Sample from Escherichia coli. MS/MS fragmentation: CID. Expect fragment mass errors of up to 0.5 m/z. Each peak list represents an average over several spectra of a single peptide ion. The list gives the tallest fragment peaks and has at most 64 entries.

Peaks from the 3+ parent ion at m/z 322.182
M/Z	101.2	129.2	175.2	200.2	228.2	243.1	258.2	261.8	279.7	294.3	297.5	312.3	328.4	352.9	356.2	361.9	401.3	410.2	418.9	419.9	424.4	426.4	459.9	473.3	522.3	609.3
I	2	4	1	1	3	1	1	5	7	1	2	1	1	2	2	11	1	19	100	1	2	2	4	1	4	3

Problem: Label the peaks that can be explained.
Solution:
y7 2+: 418.9
y7-NH3 2+ or y7-H2O 2+: 410.2
y6 2+: 361.9
y7 3+: 279.7
b2: 129.2
y5: 609.3
a2: 101.2

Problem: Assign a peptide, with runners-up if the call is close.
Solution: GANLSPLHR
Certainty: near certain